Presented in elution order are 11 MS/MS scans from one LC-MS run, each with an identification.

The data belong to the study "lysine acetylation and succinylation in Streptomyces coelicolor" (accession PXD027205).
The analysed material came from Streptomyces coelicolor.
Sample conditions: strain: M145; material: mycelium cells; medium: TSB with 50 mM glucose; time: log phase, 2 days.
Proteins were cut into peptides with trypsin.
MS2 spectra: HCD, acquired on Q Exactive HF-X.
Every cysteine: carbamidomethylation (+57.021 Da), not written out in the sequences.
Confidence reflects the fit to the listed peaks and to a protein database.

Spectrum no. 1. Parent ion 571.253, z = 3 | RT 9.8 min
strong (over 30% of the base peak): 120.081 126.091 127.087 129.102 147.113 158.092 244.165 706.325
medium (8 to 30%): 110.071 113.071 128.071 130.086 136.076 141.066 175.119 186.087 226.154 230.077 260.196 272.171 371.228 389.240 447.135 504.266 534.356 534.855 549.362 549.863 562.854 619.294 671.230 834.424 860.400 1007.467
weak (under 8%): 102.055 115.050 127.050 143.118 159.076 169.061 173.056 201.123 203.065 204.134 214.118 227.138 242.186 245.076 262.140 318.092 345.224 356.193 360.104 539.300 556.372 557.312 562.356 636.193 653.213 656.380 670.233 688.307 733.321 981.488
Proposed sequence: NANDDGTFK[Acetyl]SDDELK via the M+1 peak (high, 98%)
Mods: acetylation on K9
Formula: C70H107N19O31
Bond coverage: 7 of 14
Species: Streptomyces coelicolor
Fragment assignments: 102.055 (Imm-E); 120.081 (Imm-F); 126.091 (Imm-K(ac)-NH3); 129.102 (y1-H2O); 130.086 (y1-NH3); 141.066 (int. GT-H2O); 143.118 (Imm-K(ac)); 147.113 (y1); 158.092 (a2); 159.076 (int. GT); 169.061 (b2-NH3); 173.056 (int. DG); 186.087 (b2); 203.065 (int. SD); 230.077 (int. ND); 242.186 (y2-H2O); 245.076 (int. DE); 260.196 (y2); 318.092 (int. SDD); 360.104 (int. DDE); 371.228 (y3-H2O); 389.240 (y3); 447.135 (int. SDDE); 504.266 (y4); 619.294 (y5); 671.230 (b7-NH3); 706.325 (y6)

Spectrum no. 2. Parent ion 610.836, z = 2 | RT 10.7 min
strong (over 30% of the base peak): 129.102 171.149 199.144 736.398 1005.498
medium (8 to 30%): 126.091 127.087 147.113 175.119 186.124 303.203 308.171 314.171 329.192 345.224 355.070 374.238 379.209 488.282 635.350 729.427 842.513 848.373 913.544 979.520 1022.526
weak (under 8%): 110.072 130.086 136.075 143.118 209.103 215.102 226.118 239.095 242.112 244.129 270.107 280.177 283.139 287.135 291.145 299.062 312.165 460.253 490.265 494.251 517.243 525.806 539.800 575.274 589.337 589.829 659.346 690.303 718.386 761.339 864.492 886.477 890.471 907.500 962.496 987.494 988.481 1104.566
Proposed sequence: VVDK[Carbamyl]TFNAGVK (fairly high, 90%)
Mods: carbamylation on K4
Formula: C54H89N15O17
Bond coverage: 8 of 10
Species: Streptomyces coelicolor
Fragment assignments: 129.102 (y1-H2O); 130.086 (y1-NH3); 147.113 (y1); 171.149 (a2); 199.144 (b2); 215.102 (int. VD); 287.135 (int. DK[Carbamyl]); 303.203 (y3); 314.171 (b3); 374.238 (y4); 488.282 (y5); 635.350 (y6); 718.386 (y7-H2O); 736.398 (y7); 890.471 (y8-NH3); 907.500 (y8); 1005.498 (y9-NH3); 1022.526 (y9); 1104.566 (y10-NH3)

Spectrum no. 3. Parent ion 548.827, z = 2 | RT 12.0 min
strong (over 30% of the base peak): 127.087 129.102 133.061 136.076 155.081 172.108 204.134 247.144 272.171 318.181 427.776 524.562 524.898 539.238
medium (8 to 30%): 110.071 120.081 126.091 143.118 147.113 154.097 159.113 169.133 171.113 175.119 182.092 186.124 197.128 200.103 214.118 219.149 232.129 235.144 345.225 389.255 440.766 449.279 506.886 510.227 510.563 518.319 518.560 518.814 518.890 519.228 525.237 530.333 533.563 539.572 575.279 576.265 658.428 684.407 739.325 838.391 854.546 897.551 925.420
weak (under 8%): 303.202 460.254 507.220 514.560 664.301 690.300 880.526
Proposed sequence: QAPVK[Carbamyl]NLVGK (fairly high, 85%)
Mods: carbamylation on K5
Formula: C48H85N15O14
Bond coverage: 5 of 9
Species: Streptomyces coelicolor
Fragment assignments: 129.102 (y1-H2O); 147.113 (y1); 172.108 (a2); 182.092 (b2-H2O); 186.124 (y2-H2O); 200.103 (b2); 204.134 (y2); 303.202 (y3); 440.766 (y8-NH3(2+)); 449.279 (y8(2+)); 530.333 (y5); 684.407 (y6-NH3); 880.526 (y8-NH3); 897.551 (y8)

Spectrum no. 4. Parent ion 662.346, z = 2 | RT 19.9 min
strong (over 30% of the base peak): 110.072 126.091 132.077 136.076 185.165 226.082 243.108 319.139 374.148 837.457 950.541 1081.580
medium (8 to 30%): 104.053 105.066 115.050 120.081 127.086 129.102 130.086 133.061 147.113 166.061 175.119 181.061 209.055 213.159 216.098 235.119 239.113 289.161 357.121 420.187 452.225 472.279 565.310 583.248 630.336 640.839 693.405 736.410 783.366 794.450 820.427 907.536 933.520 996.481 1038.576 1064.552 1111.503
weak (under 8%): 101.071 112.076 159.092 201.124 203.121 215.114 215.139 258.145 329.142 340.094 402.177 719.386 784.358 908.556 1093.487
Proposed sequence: NQMLTK[Carbamyl]LYNR (fairly high, 90%)
Mods: carbamylation on K6
Formula: C56H94N18O17S
Bond coverage: 8 of 9
Species: Streptomyces coelicolor
Fragment assignments: 101.071 (Imm-Q); 104.053 (Imm-M); 136.076 (Imm-Y); 175.119 (y1); 215.114 (a2); 226.082 (b2-NH3); 243.108 (b2); 289.161 (y2); 357.121 (b3-NH3); 374.148 (b3); 452.225 (y3); 565.310 (y4); 719.386 (y5-NH3); 736.410 (y5); 820.427 (y6-NH3); 837.457 (y6); 933.520 (y7-NH3); 950.541 (y7); 1064.552 (y8-NH3); 1081.580 (y8)

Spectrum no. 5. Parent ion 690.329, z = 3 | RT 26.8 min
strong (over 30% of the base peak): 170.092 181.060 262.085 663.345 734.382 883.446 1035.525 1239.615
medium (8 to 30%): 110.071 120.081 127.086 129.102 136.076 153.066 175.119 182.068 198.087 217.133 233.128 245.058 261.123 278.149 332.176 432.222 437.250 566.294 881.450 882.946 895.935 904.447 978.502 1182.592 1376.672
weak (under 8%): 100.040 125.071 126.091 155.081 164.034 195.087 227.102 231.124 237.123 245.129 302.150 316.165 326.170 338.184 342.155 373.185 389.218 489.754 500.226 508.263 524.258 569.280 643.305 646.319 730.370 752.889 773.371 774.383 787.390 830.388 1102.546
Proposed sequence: NM[Oxidation]PYK[Carbamyl]HGFGPFAPEVYR (fairly high, 90%)
Mods: oxidation on M2 and carbamylation on K5
Formula: C96H133N25O25S
Bond coverage: 14 of 16
Species: Streptomyces coelicolor
Fragment assignments: 110.071 (Imm-H); 120.081 (Imm-F); 127.086 (int. GP-CO); 136.076 (Imm-Y); 155.081 (int. GP); 175.119 (y1); 195.087 (int. HG); 198.087 (b2-CH4SO); 217.133 (int. PF-CO); 227.102 (int. PE); 233.128 (int. PY-CO); 245.058 (b2-NH3); 245.129 (int. PF); 261.123 (int. PY); 262.085 (b2); 302.150 (int. FGP); 316.165 (int. PFA); 326.170 (int. PEV); 332.176 (y5(2+)); 338.184 (y2); 342.155 (int. HGF); 373.185 (int. GPFA); 432.222 (y7-H2O(2+)); 437.250 (y3); 489.754 (y8(2+)); 566.294 (y4); 569.280 (int. PYK[Carbamyl]H); 646.319 (y5-NH3); 663.345 (y5); 734.382 (y6); 773.371 (int. PYK[Carbamyl]HGF); 774.383 (y13(2+)); 881.450 (y7); 895.935 (y15-NH3(2+)); 904.447 (y15(2+)); 978.502 (y8); 1035.525 (y9); 1182.592 (y10); 1239.615 (y11); 1376.672 (y12)

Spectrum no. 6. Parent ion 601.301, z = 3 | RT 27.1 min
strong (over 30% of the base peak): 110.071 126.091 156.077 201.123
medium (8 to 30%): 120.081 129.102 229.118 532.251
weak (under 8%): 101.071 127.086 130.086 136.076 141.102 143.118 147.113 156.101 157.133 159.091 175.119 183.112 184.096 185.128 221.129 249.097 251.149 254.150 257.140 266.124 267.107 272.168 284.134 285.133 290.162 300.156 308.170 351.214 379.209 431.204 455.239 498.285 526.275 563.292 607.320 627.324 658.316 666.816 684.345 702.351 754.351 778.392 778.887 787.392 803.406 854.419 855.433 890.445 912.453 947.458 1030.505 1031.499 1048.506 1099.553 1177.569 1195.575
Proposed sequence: DLAGIHFTGSTK[Acetyl]TFQH (high, 99%)
Mods: acetylation on K12
Formula: C81H120N22O25
Bond coverage: 13 of 15
Species: Streptomyces coelicolor
Fragment assignments: 101.071 (Imm-Q); 110.071 (Imm-H); 120.081 (Imm-F); 126.091 (Imm-K(ac)-NH3); 143.118 (Imm-K(ac)); 156.077 (y1); 157.133 (int. LA-CO); 185.128 (int. LA); 201.123 (a2); 229.118 (b2); 251.149 (int. IH); 257.140 (int. HF-CO); 266.124 (y2-H2O); 267.107 (y2-NH3); 284.134 (y2); 285.133 (int. HF); 300.156 (b3); 308.170 (int. GIH); 379.209 (int. AGIH); 431.204 (y3); 455.239 (int. GIHF); 532.251 (y4); 607.320 (b6); 666.816 (y11(2+)); 684.345 (y5-H2O); 702.351 (y5); 778.392 (y14-H2O(2+)); 778.887 (y14-H2O(2+) isotope); 787.392 (y14(2+)); 803.406 (y6); 855.433 (b8); 912.453 (b9); 947.458 (y8); 1048.506 (y9); 1177.569 (y10-H2O); 1195.575 (y10)

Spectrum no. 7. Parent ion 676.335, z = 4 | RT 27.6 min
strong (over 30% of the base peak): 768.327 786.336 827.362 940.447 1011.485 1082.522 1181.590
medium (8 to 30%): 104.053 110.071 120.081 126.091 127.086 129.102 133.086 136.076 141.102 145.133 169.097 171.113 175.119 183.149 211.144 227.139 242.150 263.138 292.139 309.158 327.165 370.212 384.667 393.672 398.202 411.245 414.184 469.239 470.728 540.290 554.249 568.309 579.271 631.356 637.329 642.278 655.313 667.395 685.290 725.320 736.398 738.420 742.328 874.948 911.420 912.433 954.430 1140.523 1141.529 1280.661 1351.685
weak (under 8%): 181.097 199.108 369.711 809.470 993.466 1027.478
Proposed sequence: K[Carbamyl]HGGMMTPAPTQAAVVAALGDDEHVR (fairly high, 85%)
Mods: carbamylation on K1
Formula: C113H184N36O37S2
Bond coverage: 15 of 25
Species: Streptomyces coelicolor
Fragment assignments: 104.053 (Imm-M); 110.071 (Imm-H); 141.102 (int. PA-CO); 169.097 (int. PA); 171.113 (int. AV); 175.119 (y1); 181.097 (int. TP-H2O); 199.108 (int. TP); 242.150 (int. AAV); 292.139 (b2-NH3); 309.158 (int. PTQ-H2O); 327.165 (int. PTQ); 384.667 (b7-H2O(2+)); 393.672 (b7(2+)); 398.202 (int. APTQ); 411.245 (y3); 414.184 (y7(2+)); 469.239 (int. PTQAA); 470.728 (y8(2+)); 540.290 (y4); 554.249 (b5); 568.309 (int. PTQAAV); 655.313 (y5); 685.290 (b6); 768.327 (b7-H2O); 786.336 (b7); 827.362 (y7); 874.948 (y17(2+)); 940.447 (y8); 954.430 (b9); 993.466 (y9-H2O); 1011.485 (y9); 1082.522 (y10); 1181.590 (y11); 1280.661 (y12); 1351.685 (y13)

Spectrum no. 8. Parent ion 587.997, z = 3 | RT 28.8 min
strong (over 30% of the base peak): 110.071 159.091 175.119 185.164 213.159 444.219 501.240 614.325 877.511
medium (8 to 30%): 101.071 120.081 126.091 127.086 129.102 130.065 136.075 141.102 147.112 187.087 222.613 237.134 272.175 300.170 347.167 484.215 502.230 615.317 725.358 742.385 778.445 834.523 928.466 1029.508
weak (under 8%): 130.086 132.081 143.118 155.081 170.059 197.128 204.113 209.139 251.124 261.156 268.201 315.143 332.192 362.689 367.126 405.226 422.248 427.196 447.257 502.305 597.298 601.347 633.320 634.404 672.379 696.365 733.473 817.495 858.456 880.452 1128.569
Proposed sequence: VLLK[Carbamyl]HVTWQLGPGDR (fairly high, 90%)
Mods: carbamylation on K4
Formula: C80H128N24O21
Bond coverage: 11 of 14
Species: Streptomyces coelicolor
Fragment assignments: 101.071 (Imm-Q); 110.071 (Imm-H); 127.086 (int. GP-CO); 155.081 (int. GP); 159.091 (Imm-W); 175.119 (y1); 185.164 (a2); 209.139 (int. HV-CO); 213.159 (b2); 222.613 (y4(2+)); 237.134 (int. HV); 251.124 (y5(2+)); 315.143 (int. WQ); 347.167 (y3); 362.689 (y7-H2O(2+)); 422.248 (int. LK[Carbamyl]H); 427.196 (y4-NH3); 444.219 (y4); 484.215 (y5-NH3); 501.240 (y5); 597.298 (y6-NH3); 614.325 (y6); 633.320 (y11(2+)); 634.404 (b5); 725.358 (y7-NH3); 733.473 (b6); 742.385 (y7); 817.495 (b7-NH3); 834.523 (b7); 928.466 (y8); 1029.508 (y9); 1128.569 (y10)

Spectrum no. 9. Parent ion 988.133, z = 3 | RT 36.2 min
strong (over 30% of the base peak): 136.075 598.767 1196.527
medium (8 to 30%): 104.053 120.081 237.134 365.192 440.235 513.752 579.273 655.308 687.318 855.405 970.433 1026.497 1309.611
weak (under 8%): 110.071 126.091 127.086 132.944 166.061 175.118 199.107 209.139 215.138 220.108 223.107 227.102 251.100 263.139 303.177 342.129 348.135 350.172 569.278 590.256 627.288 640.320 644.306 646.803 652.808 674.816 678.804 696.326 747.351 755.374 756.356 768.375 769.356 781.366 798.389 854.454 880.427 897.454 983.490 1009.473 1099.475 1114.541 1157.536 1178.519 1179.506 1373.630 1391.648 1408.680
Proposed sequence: VHQFDK[Carbamyl]VEMFSYVLPEDSQAEHQR (fairly high, 90%)
Mods: carbamylation on K6
Formula: C130H192N36O42S
Bond coverage: 21 of 23
Species: Streptomyces coelicolor
Fragment assignments: 104.053 (Imm-M); 110.071 (Imm-H); 120.081 (Imm-F); 136.075 (Imm-Y); 175.118 (y1); 199.107 (int. PE-CO); 209.139 (a2); 227.102 (int. PE); 237.134 (b2); 263.139 (int. YV); 303.177 (y2); 342.129 (int. PED); 350.172 (int. SYV); 365.192 (b3); 440.235 (y3); 513.752 (b8(2+)); 569.278 (y4); 579.273 (b9(2+)); 590.256 (y10-NH3(2+)); 598.767 (y10(2+)); 627.288 (b5); 640.320 (y5); 646.803 (y11-NH3(2+)); 652.808 (b10(2+)); 655.308 (y11(2+)); 687.318 (b11-H2O(2+)); 696.326 (b11(2+)); 768.375 (y6); 781.366 (b6-NH3); 798.389 (b6); 855.405 (y7); 880.427 (b7-NH3); 897.454 (b7); 970.433 (y8); 1009.473 (b8-NH3); 1026.497 (b8); 1099.475 (y9); 1157.536 (b9); 1178.519 (y10-H2O); 1179.506 (y10-NH3); 1196.527 (y10); 1309.611 (y11); 1373.630 (b11-H2O); 1391.648 (b11); 1408.680 (y12)

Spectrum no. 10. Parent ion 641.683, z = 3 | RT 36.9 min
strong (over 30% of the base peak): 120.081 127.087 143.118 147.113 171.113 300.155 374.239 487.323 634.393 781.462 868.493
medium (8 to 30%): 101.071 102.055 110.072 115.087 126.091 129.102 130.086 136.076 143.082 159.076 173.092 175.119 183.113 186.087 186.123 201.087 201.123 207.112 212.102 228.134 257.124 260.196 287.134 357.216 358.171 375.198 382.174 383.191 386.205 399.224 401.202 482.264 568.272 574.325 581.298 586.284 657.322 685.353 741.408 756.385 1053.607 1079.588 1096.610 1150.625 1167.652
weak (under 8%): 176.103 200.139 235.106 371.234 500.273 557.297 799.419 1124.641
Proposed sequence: VAEVTGQAAGK[Carbamyl]SFFLNIK (fairly high, 90%)
Mods: carbamylation on K11
Formula: C87H139N23O26
Bond coverage: 15 of 17
Species: Streptomyces coelicolor
Fragment assignments: 101.071 (Imm-Q); 102.055 (Imm-E); 115.087 (int. AA-CO); 120.081 (Imm-F); 129.102 (y1-H2O); 130.086 (y1-NH3); 143.082 (int. AA); 143.118 (a2); 147.113 (y1); 159.076 (int. TG); 171.113 (b2); 173.092 (int. AE-CO); 183.113 (int. VT-H2O); 186.087 (int. GQ); 200.139 (int. LN-CO); 201.087 (int. AE); 201.123 (int. VT); 207.112 (int. SF-CO); 228.134 (int. LN); 235.106 (int. SF); 257.124 (int. GQA); 260.196 (y2); 287.134 (int. TGQ); 300.155 (b3); 357.216 (y3-NH3); 358.171 (int. TGQA); 374.239 (y3); 382.174 (int. SFF); 386.205 (int. VTGQ); 399.224 (b4); 401.202 (int. AEVT); 482.264 (b5-H2O); 487.323 (y4); 500.273 (b5); 557.297 (b6); 634.393 (y5); 685.353 (b7); 756.385 (b8); 781.462 (y6); 868.493 (y7); 1079.588 (y9-NH3); 1096.610 (y9); 1150.625 (y10-NH3); 1167.652 (y10)

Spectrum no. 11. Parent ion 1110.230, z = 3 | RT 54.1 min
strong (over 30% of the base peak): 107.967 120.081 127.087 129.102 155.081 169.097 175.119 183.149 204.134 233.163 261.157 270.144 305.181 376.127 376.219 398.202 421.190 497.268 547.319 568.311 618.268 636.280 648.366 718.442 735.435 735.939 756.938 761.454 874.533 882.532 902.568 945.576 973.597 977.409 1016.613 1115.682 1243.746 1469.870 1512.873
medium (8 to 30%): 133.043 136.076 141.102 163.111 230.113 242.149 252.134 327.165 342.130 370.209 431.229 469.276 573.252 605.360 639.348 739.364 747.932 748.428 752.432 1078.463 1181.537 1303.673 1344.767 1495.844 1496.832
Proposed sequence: FICTNPDETGPSTEGPLPATGAVAALITK[Carbamyl]ATGK (fairly high, 90%)
Mods: carbamylation on K29
Formula: C144H234N38O50S
Bond coverage: 18 of 32
Species: Streptomyces coelicolor
Fragment assignments: 120.081 (Imm-F); 127.087 (int. GP-CO); 129.102 (y1-H2O); 133.043 (Imm-C(cam)); 141.102 (int. PA-CO); 155.081 (int. GP); 169.097 (int. PA); 204.134 (y2); 230.113 (int. ATG); 233.163 (a2); 242.149 (int. AVA); 252.134 (int. PAT-H2O); 261.157 (b2); 270.144 (int. PAT); 305.181 (y3); 327.165 (int. PATG); 342.130 (int. PDE); 376.127 (int. CTN); 376.219 (y4); 398.202 (int. PATGA); 421.190 (b3); 497.268 (int. PATGAV); 547.319 (y5); 618.268 (b5-H2O); 636.280 (b5); 648.366 (y6); 747.932 (y16-H2O(2+)); 748.428 (y16-NH3(2+)); 756.938 (y16(2+)); 761.454 (y7); 874.533 (y8); 945.576 (y9); 977.409 (b8); 1016.613 (y10); 1078.463 (b9); 1115.682 (y11); 1243.746 (y13); 1344.767 (y14); 1495.844 (y16-NH3); 1512.873 (y16)